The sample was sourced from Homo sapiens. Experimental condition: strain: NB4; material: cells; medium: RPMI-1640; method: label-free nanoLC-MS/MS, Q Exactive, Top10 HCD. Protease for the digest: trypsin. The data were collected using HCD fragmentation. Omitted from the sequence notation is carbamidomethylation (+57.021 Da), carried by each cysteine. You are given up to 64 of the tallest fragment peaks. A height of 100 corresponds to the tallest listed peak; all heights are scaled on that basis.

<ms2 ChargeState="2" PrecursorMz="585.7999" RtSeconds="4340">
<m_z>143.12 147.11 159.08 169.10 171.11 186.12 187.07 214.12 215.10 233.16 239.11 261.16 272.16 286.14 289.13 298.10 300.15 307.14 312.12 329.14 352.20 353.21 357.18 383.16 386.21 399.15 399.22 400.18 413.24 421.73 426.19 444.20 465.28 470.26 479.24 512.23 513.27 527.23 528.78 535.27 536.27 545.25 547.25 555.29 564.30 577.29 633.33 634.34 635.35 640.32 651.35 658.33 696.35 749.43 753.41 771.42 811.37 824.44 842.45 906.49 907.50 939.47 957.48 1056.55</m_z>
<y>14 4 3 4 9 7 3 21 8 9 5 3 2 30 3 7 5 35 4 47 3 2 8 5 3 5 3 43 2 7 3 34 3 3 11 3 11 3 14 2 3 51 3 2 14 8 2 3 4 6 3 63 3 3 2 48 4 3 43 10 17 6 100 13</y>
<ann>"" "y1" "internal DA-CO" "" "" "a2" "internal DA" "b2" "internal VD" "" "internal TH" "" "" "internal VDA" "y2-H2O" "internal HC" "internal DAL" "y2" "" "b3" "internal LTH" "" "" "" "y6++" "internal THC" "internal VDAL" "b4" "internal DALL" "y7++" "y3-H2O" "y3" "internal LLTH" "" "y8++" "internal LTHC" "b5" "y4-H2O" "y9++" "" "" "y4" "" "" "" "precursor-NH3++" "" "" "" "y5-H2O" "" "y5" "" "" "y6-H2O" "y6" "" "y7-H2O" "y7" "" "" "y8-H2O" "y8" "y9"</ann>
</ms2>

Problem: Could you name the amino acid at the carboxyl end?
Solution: Lysine, symbol K.

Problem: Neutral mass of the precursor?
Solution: Mass (neutral) 1169.585 Da, computed as (m/z − 1.00728) × 2.

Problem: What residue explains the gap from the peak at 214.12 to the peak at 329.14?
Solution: Spacing 115.02 -> aspartate (D), residue mass 115.03.

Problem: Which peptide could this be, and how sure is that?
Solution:
1) (carb)-AVDALLTHCK 99%

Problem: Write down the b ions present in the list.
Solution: b2, b3, b4 and b5.

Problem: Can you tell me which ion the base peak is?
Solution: m/z 957.48 is identified as y8, representing the last 8 residues (DALLTHCK), charge 1+.

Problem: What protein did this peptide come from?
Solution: Ribosomal L1 domain-containing protein 1 (RSL1D1, O76021), residues 39 to 48.